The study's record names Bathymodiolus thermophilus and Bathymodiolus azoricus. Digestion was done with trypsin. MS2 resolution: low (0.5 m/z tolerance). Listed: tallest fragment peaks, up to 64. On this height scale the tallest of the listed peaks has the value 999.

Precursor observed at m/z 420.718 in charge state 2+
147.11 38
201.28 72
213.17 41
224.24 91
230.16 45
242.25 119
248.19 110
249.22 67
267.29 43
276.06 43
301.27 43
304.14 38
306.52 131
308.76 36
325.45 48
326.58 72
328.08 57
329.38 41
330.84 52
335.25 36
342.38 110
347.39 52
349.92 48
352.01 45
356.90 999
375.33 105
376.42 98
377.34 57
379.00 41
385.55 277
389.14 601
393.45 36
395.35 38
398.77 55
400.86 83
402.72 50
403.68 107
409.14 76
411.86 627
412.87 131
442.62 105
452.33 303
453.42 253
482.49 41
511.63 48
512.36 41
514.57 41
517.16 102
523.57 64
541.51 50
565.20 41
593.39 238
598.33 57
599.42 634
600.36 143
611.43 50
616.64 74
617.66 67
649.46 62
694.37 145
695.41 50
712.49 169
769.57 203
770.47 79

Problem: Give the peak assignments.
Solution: 147.11 [y1] | 248.19 [y2] | 395.35 [y3] | 452.33 [y4] | 599.42 [y5] | 712.49 [y6] | 356.90 [y6++] | 769.57 [y7] | 385.55 [y7++] | 242.25 [b3] | 389.14 [b4] | 593.39 [b6] | 694.37 [b7] | 224.24 [b3-H2O] | 411.86 [prec-H2O++] | 600.36 [y5 isotope] | 770.47 [y7 isotope]

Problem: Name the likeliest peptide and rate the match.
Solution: AGIM[+15.9949]GFTK
Chance of being right: 0.99
Close rivals: none in contention

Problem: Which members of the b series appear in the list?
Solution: b3, b4, b6 and b7.

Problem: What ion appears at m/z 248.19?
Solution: Identity of m/z 248.19: y2 - the last 2 residues (TK), charge 1+.